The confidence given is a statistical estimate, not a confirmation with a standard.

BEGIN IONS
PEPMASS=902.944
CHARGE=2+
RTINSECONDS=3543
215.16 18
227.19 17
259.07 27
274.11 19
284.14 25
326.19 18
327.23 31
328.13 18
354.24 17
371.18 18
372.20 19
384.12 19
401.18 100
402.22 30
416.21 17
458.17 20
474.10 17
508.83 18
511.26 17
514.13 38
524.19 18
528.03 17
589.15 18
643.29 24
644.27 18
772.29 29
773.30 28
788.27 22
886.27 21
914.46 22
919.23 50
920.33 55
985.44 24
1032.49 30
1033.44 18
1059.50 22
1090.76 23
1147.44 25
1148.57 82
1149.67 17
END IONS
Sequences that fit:
1) AIWSAEDIFEELPER	99%
Mods: none; Chemical formula: C82H121N19O27; Theoretical neutral mass: 1803.8679 Da; Backbone bonds with an ion: 9 of 14; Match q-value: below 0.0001; Species: Bacillus subtilis; Stretches of unproven order: A1-W3, A5-E6, P13-R15
Matched peaks:
371.18	b3
384.12	y3-NH3
401.18	y3
402.22	y3+i
458.17	b4
511.26	b5-H2O
514.13	y4
643.29	y5
772.29	y6
773.30	b7
886.27	b8
919.23	y7
1032.49	y8
1033.44	b9
1147.44	y9

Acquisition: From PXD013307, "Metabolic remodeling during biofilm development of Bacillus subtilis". Sample: Bacillus subtilis subsp. subtilis NCIB 3610 = ATCC 6051 = DSM 10. Conditions of this sample: strain: NCIB 3610; material: pellicle biofilm cells; time: 32 h. Protein digestion was performed with trypsin. The experiment used HCD for fragmentation. Fragment masses are of low resolution, good to about 0.5 m/z.